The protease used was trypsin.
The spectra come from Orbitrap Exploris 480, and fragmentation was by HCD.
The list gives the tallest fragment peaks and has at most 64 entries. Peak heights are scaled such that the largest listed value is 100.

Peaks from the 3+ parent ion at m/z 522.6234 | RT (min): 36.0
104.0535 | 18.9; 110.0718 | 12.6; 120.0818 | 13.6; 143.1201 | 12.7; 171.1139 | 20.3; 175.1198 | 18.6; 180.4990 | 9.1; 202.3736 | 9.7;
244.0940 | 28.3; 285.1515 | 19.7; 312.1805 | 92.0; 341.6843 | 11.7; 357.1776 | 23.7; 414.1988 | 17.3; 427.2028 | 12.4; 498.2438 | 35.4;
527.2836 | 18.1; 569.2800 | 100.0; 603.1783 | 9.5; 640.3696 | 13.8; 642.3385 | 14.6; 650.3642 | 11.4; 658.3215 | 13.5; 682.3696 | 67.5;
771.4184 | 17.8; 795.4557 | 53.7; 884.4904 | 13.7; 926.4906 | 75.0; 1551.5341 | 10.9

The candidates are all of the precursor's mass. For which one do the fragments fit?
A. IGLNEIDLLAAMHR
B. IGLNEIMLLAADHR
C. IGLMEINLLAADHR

B

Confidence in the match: 0.99
Peak identities:
  569.28 y5
  312.18 y2
  926.49 y8
  682.37 y6
  795.46 y7
  498.24 y4
  244.09 int(NE)
  357.18 int(LNE)
  171.11 b2
  104.05 imm M
  175.12 y1
  527.28 b5
  771.42 b7
  414.20 int(GLNE)
  640.37 b6
  884.49 b8
  143.12 a2
  110.07 imm H
  427.20 y3
  341.68 y6^2